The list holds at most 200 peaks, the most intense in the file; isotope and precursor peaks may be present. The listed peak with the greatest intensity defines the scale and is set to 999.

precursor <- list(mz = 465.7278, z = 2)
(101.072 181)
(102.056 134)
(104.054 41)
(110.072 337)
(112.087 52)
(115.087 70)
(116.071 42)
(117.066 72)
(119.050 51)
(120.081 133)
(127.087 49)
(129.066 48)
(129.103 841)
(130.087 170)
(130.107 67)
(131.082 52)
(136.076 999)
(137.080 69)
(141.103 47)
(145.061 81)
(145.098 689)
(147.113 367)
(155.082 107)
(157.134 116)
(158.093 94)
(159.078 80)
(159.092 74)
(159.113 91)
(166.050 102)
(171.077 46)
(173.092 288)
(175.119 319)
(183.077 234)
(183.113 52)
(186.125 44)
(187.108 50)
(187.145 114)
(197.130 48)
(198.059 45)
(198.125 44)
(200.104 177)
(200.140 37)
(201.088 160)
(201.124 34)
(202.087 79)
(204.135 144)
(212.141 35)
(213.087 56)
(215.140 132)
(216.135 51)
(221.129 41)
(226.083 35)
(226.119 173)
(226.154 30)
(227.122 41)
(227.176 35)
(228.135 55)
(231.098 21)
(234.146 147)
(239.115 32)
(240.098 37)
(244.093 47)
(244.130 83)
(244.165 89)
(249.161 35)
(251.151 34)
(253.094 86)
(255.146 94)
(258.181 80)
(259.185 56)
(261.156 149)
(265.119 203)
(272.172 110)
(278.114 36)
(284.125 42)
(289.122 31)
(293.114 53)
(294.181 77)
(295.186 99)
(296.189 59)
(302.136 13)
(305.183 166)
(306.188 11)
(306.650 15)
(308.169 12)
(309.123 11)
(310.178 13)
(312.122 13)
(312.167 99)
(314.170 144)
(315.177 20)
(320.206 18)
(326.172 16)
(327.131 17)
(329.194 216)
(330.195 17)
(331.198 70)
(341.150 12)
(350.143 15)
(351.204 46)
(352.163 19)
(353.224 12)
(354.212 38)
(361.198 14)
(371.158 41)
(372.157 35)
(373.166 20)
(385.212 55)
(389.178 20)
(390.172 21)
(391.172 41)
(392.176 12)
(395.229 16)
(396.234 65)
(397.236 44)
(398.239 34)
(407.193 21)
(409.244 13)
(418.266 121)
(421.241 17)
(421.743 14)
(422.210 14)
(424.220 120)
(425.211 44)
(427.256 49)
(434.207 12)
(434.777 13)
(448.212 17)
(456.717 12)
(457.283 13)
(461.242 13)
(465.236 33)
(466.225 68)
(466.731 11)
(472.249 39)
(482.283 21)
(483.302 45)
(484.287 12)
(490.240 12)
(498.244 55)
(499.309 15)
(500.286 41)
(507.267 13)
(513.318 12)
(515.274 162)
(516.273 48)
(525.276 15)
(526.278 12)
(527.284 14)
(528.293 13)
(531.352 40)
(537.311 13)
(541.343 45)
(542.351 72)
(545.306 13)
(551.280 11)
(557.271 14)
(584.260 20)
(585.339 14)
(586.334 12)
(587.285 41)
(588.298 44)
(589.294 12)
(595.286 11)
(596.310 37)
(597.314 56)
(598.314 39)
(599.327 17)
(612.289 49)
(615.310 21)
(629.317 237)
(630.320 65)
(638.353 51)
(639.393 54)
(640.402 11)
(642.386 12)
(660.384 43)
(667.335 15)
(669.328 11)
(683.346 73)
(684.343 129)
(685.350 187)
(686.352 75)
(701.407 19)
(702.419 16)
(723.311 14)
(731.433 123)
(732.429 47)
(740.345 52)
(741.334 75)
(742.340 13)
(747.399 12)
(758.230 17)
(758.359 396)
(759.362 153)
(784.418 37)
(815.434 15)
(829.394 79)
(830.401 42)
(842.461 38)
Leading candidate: TAENWGPR
ID confidence: very strong
Runners-up: n/a
Modified residues: none; Monoisotopic mass: 929.4355 Da; Backbone bonds with an ion: 7 of 7; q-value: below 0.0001; Protein's organism: Neurospora crassa; Precursor neutral mass: 929.441 Da; Order not fixed by the main ion series: none
Annotation:
immonium E: 102.056
immonium R-NH3: 112.087
a(2): 145.098
b(2)-H2O: 155.082
y(1)-NH3: 158.093
immonium W: 159.092
b(2): 173.092
y(1): 175.119
y(2)-NH3: 255.146
y(2): 272.172
b(3)-H2O: 284.125
b(3): 302.136
y(5)-NH3^2: 306.650
y(3)-NH3: 312.167
y(3): 329.194
y(3) isotope: 330.195
p-H2O^2: 456.717
y(4)-NH3: 498.244
y(4): 515.274
y(4) isotope: 516.273
y(5)-NH3: 612.289
y(5): 629.317
y(5) isotope: 630.320
y(6)-H2O: 740.345
y(6)-NH3: 741.334
y(6)-NH3 isotope: 742.340
y(6): 758.359
y(6) isotope: 759.362
y(7): 829.394
y(7) isotope: 830.401

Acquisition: The analysed material came from Neurospora crassa. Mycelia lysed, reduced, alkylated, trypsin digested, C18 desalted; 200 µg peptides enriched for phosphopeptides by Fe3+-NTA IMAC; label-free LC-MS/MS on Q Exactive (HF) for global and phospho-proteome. The sample: strain: FGSC 2489; genotype: wild type; medium: Vogel's salts, pre-grown on 2% sucrose; treatment: cellobiose; dose: 0.5%; time: 2 minute. The proteins had been digested by trypsin.